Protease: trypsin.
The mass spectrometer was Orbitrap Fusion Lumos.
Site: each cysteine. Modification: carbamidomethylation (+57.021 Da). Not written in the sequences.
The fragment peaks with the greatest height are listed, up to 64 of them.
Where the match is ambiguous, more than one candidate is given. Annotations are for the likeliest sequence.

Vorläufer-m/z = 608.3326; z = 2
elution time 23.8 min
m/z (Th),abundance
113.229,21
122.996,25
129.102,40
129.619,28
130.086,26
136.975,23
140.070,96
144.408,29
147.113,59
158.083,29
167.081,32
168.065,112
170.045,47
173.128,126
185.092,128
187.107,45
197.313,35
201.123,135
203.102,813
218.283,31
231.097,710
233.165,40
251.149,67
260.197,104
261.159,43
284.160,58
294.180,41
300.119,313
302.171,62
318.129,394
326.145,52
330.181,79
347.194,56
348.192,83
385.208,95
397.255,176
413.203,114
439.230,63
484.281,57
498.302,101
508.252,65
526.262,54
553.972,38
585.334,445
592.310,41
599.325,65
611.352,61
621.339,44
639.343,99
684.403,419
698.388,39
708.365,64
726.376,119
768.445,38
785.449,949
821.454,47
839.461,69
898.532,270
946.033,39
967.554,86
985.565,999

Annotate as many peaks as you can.
y9+ (985.565) | y7+ (785.449) | a2+ (203.102) | b2+ (231.097) | y5+ (585.334) | y6+ (684.403) | b3+ (318.129) | b3-H2O+ (300.119) | y8+ (898.532) | y3+ (397.255) | internal SL (201.123) | internal SL-CO (173.128) | b4-H2O+ (413.203) | y2+ (260.197) | y4+ (498.302) | y9-H2O+ (967.554) | internal HL (251.149) | precursor-H2O++ (599.325) | internal STHL (439.230) | internal SLT (302.171) | y1+ (147.113) | internal SLT-H2O (284.160) | y9-H2O++ (484.281) | internal STH (326.145) | internal VS (187.107) | y1-H2O+ (129.102) | y1-NH3+ (130.086)

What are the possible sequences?
TESLTVSTHLK
Match confidence: almost certain

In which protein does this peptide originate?
YD repeat protein (Fjoh_0606, A5FMC0), residues 2881 to 2891.

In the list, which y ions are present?
y1, y2, y3, y4, y5, y6, y7, y8 and y9.